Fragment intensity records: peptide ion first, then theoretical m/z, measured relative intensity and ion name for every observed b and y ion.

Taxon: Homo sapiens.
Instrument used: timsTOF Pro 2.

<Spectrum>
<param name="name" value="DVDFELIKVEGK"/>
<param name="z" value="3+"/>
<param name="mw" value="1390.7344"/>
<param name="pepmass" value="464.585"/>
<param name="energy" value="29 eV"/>
<MZ>333.177 432.245 560.340 589.327 673.424 786.508 915.551</MZ>
<height>41 54 21 66 76 100 57</height>
<annotation>"y3+" "y4+" "y5+" "y10++" "y6+" "y7+" "y8+"</annotation>
</Spectrum>

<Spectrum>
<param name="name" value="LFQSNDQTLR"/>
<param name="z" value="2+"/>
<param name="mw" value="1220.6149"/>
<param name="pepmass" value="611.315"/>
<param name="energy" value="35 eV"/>
<MZ>261.160 288.203 389.218 389.251 517.309 632.336 746.379 833.411 934.427 961.470 1108.538</MZ>
<height>34 30 100 35 43 36 32 39 26 32 12</height>
<annotation>"b2+" "y2+" "b3+" "y3+" "y4+" "y5+" "y6+" "y7+" "b8+" "y8+" "y9+"</annotation>
</Spectrum>

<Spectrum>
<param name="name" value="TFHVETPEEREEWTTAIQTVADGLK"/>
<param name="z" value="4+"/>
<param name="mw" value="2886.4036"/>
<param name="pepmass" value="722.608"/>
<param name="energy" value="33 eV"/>
<MZ>503.282 558.817 602.351 614.293 703.398 742.836 831.457 886.400 936.924 944.541 972.442 1028.984 1116.626 1143.537</MZ>
<height>74 50 51 31 59 76 71 57 57 44 65 100 27 45</height>
<annotation>"y5+" "y11++" "y6+" "b5+" "y7+" "b12++" "y8+" "b14++" "b15++" "y9+" "b16++" "b17++" "y11+" "b19++"</annotation>
</Spectrum>

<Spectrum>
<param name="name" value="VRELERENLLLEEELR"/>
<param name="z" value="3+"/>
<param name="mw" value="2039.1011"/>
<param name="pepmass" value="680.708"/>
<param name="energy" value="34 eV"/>
<MZ>256.177 288.203 417.246 456.749 546.288 570.312 675.331 683.396 747.917 788.415 812.439 876.960 892.973 901.499 912.490 933.502 1014.583</MZ>
<height>72 79 75 8 100 24 59 77 42 42 57 8 58 38 43 96 58</height>
<annotation>"b2+" "y2+" "y3+" "b7++" "y4+" "b9++" "y5+" "b11++" "b12++" "y6+" "b13++" "b14++" "y14++" "y7+" "b7+" "b15++" "y8+"</annotation>
</Spectrum>

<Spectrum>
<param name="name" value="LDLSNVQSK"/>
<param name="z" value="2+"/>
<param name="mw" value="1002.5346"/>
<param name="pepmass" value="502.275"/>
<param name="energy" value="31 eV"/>
<MZ>342.202 362.203 429.234 461.272 575.315 662.347 775.431 890.458</MZ>
<height>58 53 78 38 44 85 100 75</height>
<annotation>"b3+" "y3+" "b4+" "y4+" "y5+" "y6+" "y7+" "y8+"</annotation>
</Spectrum>